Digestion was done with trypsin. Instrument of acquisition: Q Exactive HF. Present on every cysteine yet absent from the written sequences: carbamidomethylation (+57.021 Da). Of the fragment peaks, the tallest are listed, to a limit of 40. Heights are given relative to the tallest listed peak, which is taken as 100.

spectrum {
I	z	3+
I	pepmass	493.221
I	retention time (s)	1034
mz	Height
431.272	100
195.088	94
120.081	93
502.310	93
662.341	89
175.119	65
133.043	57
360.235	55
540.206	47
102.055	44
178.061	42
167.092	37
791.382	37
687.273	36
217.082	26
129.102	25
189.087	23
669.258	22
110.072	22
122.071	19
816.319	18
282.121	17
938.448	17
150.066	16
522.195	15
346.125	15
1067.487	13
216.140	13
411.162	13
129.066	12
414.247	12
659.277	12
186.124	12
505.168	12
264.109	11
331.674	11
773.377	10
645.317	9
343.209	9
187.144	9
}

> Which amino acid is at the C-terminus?
R (arginine).

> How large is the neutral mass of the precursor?
1476.641 Da [(m/z − 1.00728) × 3].

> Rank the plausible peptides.
GHSEEFECAAGKR (high, 99%)

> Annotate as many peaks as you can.
175.119 y1+ +R, 360.235 y3+ +GK, 431.272 y4+ +A, 216.140 y4++, 502.310 y5+ +A, 662.341 y6+ +C, 331.674 y6++, 791.382 y7+ +E, 938.448 y8+ +F, 1067.487 y9+ +E, 195.088 b2+ +GH, 282.121 b3+ +S, 411.162 b4+ +E, 540.206 b5+ +E, 687.273 b6+ +F, 816.319 b7+ +E, 343.209 y3-NH3+, 414.247 y4-NH3+, 645.317 y6-NH3+, 773.377 y7-H2O+, 264.109 b3-H2O+, 522.195 b5-H2O+, 669.258 b6-H2O+, 167.092 a2+, 659.277 a6+, 129.066 internal-AG, 186.124 internal-GK, 189.087 internal-SE-CO, 217.082 internal-SE, 346.125 internal-SEE, 102.055 E immonium, 110.072 H immonium, 120.081 F immonium, 133.043 C(cam) immonium

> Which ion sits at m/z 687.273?
The m/z 687.273 peak is b6+, meaning the first 6 residues (GHSEEF), charge 1+.

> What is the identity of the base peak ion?
m/z 431.272, ion y4+, the last 4 residues (AGKR), charge 1+.

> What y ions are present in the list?
y1, y3, y4, y5, y6, y7, y8 and y9.